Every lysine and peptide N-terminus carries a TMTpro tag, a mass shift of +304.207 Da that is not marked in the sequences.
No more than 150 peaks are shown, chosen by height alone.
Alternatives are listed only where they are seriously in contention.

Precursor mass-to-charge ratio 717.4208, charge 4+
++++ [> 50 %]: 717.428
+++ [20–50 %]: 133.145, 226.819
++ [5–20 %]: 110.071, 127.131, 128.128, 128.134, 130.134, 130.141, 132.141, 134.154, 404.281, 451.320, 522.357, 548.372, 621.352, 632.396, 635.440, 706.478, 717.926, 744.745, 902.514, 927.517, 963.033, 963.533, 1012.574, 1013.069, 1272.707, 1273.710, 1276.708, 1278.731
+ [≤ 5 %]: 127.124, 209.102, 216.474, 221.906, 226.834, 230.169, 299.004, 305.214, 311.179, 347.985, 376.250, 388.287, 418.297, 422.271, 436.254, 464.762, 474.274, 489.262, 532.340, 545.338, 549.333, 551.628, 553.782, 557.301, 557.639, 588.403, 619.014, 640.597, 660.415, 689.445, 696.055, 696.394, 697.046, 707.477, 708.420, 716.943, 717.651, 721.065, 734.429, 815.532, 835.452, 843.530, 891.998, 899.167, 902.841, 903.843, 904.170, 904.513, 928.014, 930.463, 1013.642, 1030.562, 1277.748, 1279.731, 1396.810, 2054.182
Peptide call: STQINEEMKLAAVHALAK
Match probability: 0.99
Modifications: only the fixed ones
Error: -0.9 ppm
Share of listed intensity explained: 43%
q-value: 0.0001
Residues whose order the peaks leave open: S1-Q3, N5-M8
Annotated peaks:
H immonium: 110.071
tag reporter: 127.124
tag reporter: 127.131
tag reporter: 128.128
tag reporter: 128.134
tag reporter: 130.134
tag reporter: 130.141
tag reporter: 132.141
tag reporter: 133.145
tag reporter: 134.154
internal-HA: 209.102
whole tag: 305.214
y5^2: 422.271
y1: 451.320
y2: 522.357
b3: 621.352
y3: 635.440
y4-17: 689.445
y4: 706.478
y4 M+1: 707.477
b14^3: 721.065
b4: 734.429
b15^3: 744.745
y10^2: 815.532
b9^2: 835.452
y5: 843.530
b10^2: 891.998
b11^2: 927.517
b11^2 M+1: 928.014
b12^2: 963.033
b12^2 M+1: 963.533
b13^2: 1012.574
b13^2 M+1: 1013.069
y7: 1013.642

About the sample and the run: Source species: Bdellovibrio bacteriovorus HD100. Recorded for this sample: strain: HD100 and K-12 MG1655; material: cell pellet; genotype: wild type; medium: Ca/HEPES buffer. The digest was prepared with trypsin. The instrument used was Orbitrap Fusion Lumos.